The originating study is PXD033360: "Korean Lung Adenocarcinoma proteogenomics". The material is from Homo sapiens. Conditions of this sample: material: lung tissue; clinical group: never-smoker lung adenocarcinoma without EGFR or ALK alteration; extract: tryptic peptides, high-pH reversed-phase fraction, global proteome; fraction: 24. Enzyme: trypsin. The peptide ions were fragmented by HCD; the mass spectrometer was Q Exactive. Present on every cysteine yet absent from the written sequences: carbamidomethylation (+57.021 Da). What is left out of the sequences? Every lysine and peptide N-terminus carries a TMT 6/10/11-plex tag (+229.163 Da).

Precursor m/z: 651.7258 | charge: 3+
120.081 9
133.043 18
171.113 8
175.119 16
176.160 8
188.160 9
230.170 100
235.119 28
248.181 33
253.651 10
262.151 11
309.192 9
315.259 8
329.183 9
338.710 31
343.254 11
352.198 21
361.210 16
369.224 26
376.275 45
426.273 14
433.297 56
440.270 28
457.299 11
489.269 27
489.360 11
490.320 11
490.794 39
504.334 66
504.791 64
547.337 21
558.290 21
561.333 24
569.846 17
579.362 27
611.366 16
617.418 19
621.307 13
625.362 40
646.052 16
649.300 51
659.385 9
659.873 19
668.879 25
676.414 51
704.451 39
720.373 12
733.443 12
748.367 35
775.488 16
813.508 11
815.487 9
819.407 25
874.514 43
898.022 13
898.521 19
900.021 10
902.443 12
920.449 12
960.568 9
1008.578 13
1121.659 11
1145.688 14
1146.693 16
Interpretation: KYEELQSLAGK
Probability: 0.99
Not ruled out: none in contention
Intensity explained: 40%
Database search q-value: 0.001
From protein: Keratin, type II cytoskeletal 8 (KRT8, P05787)
Neutral mass: 1952.156 Da
Cleavage: one end was not made by the enzyme
Residues whose order the peaks leave open: K1-E3
Annotated peaks: 376.28 (y1 +K), 433.30 (y2 +G), 504.33 (y3 +A), 617.42 (y4 +L), 704.45 (y5 +S), 440.27 (b3²⁺ +KYE), 1008.58 (b4 +E), 504.79 (b4²⁺), 1121.66 (b5 +L), 561.33 (b5²⁺), 625.36 (b6²⁺ +Q), 668.88 (b7²⁺ +S), 815.49 (y6-NH3), 659.87 (b7-H2O²⁺), 646.05 (prec-NH3³⁺), 329.18 (internal-LQS), 230.17 (intact tag)